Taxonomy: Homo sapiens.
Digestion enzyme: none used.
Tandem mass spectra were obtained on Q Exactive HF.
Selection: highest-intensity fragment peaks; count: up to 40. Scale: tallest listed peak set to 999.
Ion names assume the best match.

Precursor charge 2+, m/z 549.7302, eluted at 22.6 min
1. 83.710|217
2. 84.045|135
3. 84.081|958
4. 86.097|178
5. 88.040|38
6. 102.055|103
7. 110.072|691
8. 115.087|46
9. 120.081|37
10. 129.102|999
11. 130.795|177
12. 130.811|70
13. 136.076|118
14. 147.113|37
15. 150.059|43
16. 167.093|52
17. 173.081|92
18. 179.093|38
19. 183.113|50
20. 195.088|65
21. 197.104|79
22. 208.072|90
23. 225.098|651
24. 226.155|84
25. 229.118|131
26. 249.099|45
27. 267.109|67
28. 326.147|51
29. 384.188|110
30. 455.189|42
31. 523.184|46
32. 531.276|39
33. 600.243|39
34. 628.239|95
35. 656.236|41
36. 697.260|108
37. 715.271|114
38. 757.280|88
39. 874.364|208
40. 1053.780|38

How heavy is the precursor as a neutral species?
That works out to 1097.446 Da: (m/z − 1.00728) × 2.

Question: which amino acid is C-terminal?
V, that is, valine.

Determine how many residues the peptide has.
9 amino acid residues.

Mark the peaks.
| m/z | ion |
|---|---|
| 110.072 | imm. H |
| 225.098 | b2 |
| 874.364 | y7 |
| 84.045 | imm. E-18 |
| 229.118 | y2-18 |
| 715.271 | b6 |
| 384.188 | y3 |
| 697.260 | b6-18 |
| 102.055 | imm. E |
| 197.104 | a2 |
| 326.147 | b3 |
| 455.189 | b4 |

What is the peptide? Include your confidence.
SHTEMEHEV
Probability: 99%

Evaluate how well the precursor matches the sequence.
Theoretical m/z 549.7297; mass error +1.0 ppm.

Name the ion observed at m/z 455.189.
Assignment for m/z 455.189: b4, i.e. the first 4 residues (SHTE), charge 1+.

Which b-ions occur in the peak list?
b2, b3, b4 and b6.

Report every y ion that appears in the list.
y3 and y7.